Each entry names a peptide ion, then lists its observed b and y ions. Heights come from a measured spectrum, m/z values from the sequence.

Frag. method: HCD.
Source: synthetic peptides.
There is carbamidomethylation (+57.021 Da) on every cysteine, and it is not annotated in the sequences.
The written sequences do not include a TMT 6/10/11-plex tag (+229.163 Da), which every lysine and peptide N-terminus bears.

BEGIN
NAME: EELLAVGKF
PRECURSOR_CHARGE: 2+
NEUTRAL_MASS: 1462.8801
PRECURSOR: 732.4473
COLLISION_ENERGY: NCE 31
# m/z (Th),norm. int.,assignment
359.213,34.0,b1+
488.255,66.0,b2+
523.344,14.0,y2+
580.366,88.0,y3+
601.339,72.0,b3+
649.908,79.0,b8++
679.434,70.0,y4+
714.424,90.0,b4+
750.471,90.0,y5+
785.461,100.0,b5+
863.555,63.0,y6+
884.529,79.0,b6+
941.551,19.0,b7+
976.639,46.0,y7+
1105.682,39.0,y8+
END

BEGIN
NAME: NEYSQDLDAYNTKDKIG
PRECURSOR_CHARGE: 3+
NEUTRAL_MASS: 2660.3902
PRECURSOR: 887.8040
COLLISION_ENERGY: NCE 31
# m/z (Th),norm. int.,assignment
344.213,12.5,b1+
473.256,37.5,b2+
546.381,75.0,y3+
617.382,12.5,y7++
636.319,25.0,b3+
734.432,100.0,y9++
848.488,50.0,y11++
966.437,37.5,b6+
1013.547,12.5,y14++
1058.515,37.5,b14++
1194.548,37.5,b8+
END

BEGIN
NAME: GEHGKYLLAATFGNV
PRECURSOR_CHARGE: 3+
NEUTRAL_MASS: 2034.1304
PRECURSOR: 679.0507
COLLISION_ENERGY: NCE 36
# m/z (Th),norm. int.,assignment
118.086,3.0,y1+
232.129,12.0,y2+
277.150,2.0,b3++
287.192,2.0,b1+
289.151,4.0,y3+
416.234,7.0,b2+
484.290,10.0,b5++
553.293,4.0,b3+
565.822,25.0,b6++
622.364,60.0,b7++
678.906,100.0,b8++
714.424,82.0,b9++
749.943,67.0,b10++
800.467,36.0,b11++
874.001,3.0,b12++
902.512,13.0,b13++
959.533,6.0,b14++
END

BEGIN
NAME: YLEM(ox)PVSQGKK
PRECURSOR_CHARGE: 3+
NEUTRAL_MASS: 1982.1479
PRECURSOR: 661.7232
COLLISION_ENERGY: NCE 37
# m/z (Th),norm. int.,assignment
367.270,5.0,y2++
376.276,32.0,y1+
393.234,78.0,b1+
395.781,17.0,y3++
459.810,24.0,y4++
503.326,38.0,y5++
506.318,57.0,b2+
552.861,5.0,y6++
601.387,94.0,y7++
635.360,100.0,b3+
674.905,7.0,y8++
733.534,6.0,y2+
739.426,6.0,y9++
782.396,31.0,b4+
790.555,33.0,y3+
795.968,7.0,y10++
804.447,7.0,b10++
918.614,14.0,y4+
978.517,3.0,b6+
1005.646,52.0,y5+
1104.714,8.0,y6+
1201.767,31.0,y7+
1607.887,16.0,b10+
END

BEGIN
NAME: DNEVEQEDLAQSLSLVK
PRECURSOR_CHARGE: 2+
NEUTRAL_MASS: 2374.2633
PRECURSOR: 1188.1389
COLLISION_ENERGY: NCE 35
# m/z (Th),norm. int.,assignment
345.197,34.0,b1+
376.276,100.0,y1+
459.240,18.0,b2+
475.344,44.0,y2+
588.283,71.0,b3+
588.428,23.0,y3+
675.460,47.0,y4+
687.351,54.0,b4+
788.544,17.0,y5+
816.394,54.0,b5+
875.576,33.0,y6+
944.452,28.0,b6+
1003.635,18.0,y7+
1073.495,26.0,b7+
1187.756,20.0,y9+
1301.606,29.0,b9+
1372.643,33.0,b10+
1431.826,8.0,y11+
1500.702,16.0,b11+
1559.884,7.0,y12+
1587.734,7.0,b12+
1688.927,8.0,y13+
1700.818,3.0,b13+
END

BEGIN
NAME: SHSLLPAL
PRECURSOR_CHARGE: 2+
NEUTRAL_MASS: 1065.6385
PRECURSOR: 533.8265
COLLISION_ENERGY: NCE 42
# m/z (Th),norm. int.,assignment
132.102,5.0,y1+
203.139,15.0,y2+
300.192,45.0,y3+
317.202,15.0,b1+
327.692,16.0,b4++
384.234,4.0,b5++
413.276,2.0,y4+
454.261,37.0,b2+
541.293,100.0,b3+
654.377,56.0,b4+
767.461,15.0,b5+
END

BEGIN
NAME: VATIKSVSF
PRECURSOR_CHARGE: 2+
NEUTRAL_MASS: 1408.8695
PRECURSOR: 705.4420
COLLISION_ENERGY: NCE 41
# m/z (Th),norm. int.,assignment
166.086,4.0,y1+
253.118,5.0,y2+
329.239,83.0,b1+
400.276,65.0,b2+
486.336,40.0,b5++
501.323,100.0,b3+
529.852,55.0,b6++
579.387,19.0,b7++
614.407,44.0,b4+
622.903,13.0,b8++
796.477,33.0,y5+
909.561,12.0,y6+
971.665,6.0,b5+
1010.608,11.0,y7+
1058.697,2.0,b6+
1081.646,25.0,y8+
END

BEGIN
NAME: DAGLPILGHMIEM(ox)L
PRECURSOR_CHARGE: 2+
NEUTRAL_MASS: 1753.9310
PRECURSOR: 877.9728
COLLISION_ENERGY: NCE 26
# m/z (Th),norm. int.,assignment
279.137,7.0,y2+
345.197,12.0,b1+
408.180,8.0,y3+
416.234,5.0,b2+
473.256,5.0,b3+
521.264,9.0,y4+
552.324,52.0,b9++
586.340,57.0,b4+
617.844,83.0,b10++
652.304,11.0,y5+
674.386,100.0,b11++
683.393,3.0,b5+
738.908,95.0,b12++
789.363,12.0,y6+
796.477,34.0,b6+
812.425,68.0,b13++
909.561,27.0,b7+
959.469,12.0,y8+
966.582,21.0,b8+
1103.641,10.0,b9+
1169.606,16.0,y10+
1234.682,8.0,b10+
END

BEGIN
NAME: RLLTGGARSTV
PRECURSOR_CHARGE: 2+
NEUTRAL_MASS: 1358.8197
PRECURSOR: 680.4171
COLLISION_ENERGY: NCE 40
# m/z (Th),norm. int.,assignment
118.086,7.7,y1+
219.134,34.6,y2+
385.758,3.8,b5++
386.271,100.0,b1+
414.269,15.4,b6++
449.787,19.2,b7++
462.267,7.7,y4+
499.355,15.4,b2+
527.838,88.5,b8++
571.354,23.1,b9++
612.439,11.5,b3+
621.878,65.4,b10++
647.347,26.9,y7+
713.487,3.8,b4+
748.395,30.8,y8+
770.509,3.8,b5+
827.530,15.4,b6+
861.479,42.3,y9+
898.567,30.8,b7+
974.563,76.9,y10+
END

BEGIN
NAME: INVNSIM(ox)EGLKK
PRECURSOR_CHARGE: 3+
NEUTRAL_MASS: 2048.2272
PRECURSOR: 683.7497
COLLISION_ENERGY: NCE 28
# m/z (Th),norm. int.,assignment
343.254,50.0,b1+
367.270,11.0,y2++
376.276,35.0,y1+
423.812,9.0,y3++
452.323,100.0,y4++
457.297,17.0,b2+
516.845,18.0,y5++
556.366,11.0,b3+
590.362,15.0,y6++
646.904,5.0,y7++
670.409,11.0,b4+
690.420,7.0,y8++
733.534,10.0,y2+
747.442,14.0,y9++
757.441,14.0,b5+
796.976,6.0,y10++
837.487,14.0,b11++
853.997,32.0,y11++
870.525,13.0,b6+
903.639,8.0,y4+
1032.682,4.0,y5+
1146.603,6.0,b8+
END

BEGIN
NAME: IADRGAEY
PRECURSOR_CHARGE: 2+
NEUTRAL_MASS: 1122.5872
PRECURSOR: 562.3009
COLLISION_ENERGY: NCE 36
# m/z (Th),norm. int.,assignment
182.081,58.0,y1+
311.124,4.3,y2+
343.213,81.2,b4++
343.254,30.4,b1+
371.724,20.3,b5++
407.243,26.1,b6++
414.291,21.7,b2+
471.764,100.0,b7++
529.318,88.4,b3+
595.283,91.3,y5+
685.419,10.1,b4+
710.310,10.1,y6+
742.441,7.2,b5+
781.348,71.0,y7+
813.478,10.1,b6+
942.521,5.8,b7+
END